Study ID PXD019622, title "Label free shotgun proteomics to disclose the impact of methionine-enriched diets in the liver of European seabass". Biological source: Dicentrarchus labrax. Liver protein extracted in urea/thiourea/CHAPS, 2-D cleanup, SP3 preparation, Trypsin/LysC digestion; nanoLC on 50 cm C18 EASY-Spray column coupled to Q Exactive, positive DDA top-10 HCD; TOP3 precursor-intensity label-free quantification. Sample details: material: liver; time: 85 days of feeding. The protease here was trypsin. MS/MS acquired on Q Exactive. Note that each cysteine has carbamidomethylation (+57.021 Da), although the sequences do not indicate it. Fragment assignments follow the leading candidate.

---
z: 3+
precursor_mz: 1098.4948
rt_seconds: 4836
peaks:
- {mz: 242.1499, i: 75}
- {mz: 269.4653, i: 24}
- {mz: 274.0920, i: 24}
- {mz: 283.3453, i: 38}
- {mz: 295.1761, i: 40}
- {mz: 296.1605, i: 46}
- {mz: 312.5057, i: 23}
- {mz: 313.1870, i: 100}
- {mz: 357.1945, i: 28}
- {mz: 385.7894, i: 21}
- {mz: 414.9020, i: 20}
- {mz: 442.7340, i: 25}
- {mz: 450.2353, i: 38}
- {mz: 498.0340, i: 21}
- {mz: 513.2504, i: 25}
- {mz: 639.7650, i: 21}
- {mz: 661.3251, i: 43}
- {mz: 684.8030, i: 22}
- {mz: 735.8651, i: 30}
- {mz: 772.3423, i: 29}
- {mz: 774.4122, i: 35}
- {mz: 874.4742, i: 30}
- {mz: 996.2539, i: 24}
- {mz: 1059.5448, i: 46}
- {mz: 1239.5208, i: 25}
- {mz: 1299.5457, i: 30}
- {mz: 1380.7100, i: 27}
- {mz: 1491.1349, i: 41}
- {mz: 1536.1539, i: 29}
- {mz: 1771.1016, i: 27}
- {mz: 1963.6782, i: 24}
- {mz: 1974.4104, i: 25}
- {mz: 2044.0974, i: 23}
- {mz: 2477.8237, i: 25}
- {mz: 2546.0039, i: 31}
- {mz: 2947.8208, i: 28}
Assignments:
b2 242.1499
b3-H2O 295.1761
b3-NH3 296.1605
b3 313.1870
b5-NH3 450.2353
internal PGMVQ 513.2504
y5 661.3251
y6 774.4122
y9 1059.5448
y26^2 1491.1349
Leading candidate: QLAPGMVQQMQSVCTDCNGEGEVINEKDR
Match confidence: 0.60
Could also be: n/a
Observed mass: 3292.463 Da